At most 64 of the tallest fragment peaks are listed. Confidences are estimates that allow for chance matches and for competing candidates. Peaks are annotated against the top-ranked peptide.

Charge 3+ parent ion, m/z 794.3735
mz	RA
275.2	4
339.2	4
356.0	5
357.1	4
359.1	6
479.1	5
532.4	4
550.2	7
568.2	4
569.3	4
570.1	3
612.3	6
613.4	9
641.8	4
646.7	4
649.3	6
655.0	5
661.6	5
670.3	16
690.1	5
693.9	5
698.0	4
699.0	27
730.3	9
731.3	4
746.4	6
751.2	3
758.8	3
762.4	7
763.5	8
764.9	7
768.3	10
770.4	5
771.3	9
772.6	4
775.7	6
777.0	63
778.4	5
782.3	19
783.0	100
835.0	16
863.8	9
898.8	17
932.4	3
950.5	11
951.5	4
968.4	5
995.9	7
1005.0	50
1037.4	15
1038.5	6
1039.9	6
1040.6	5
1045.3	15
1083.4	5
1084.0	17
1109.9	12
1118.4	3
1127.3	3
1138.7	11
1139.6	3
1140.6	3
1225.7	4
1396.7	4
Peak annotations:
532.4: y4
762.4: y6 +TE
950.5: y8 +ST
1037.4: y9 +S
1138.7: y10 +T
1225.7: y11 +S
1396.7: y13 +GN
699.0: y13++
763.5: y14++ +E
898.8: y17++ +KAA
1083.4: y21++
932.4: y8-H2O
568.2: b6-H2O
768.3: b8-NH3
968.4: b10-NH3
613.4: y11++ or b13-H2O++
670.3: y12++ or y19+++
1045.3: b21-H2O++ or b21-NH3++
951.5: y8 13C
1038.5: y9 13C
1139.6: y10 13C
Possible peptides: {"QSSAPDKAAEGNSTSSTTEQEKK": 0.99}
Calculated monoisotopic mass: 2380.0990 Da
Precursor mass error: -0.1 ppm
Matched intensity: 29%
Bond coverage: 10 of 22
Protein match: Iron complex transport system substrate-binding protein (HNR31_001418, A0A7V9Z5X2)
Position in protein: 25-47
Precursor neutral mass: 2380.099 Da

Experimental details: Source species: Thermaerobacillus caldiproteolyticus. Protease used: trypsin. Spectra were acquired by CID fragmentation; the instrument was LTQ Orbitrap Elite. Expect fragment mass errors of up to 0.5 m/z.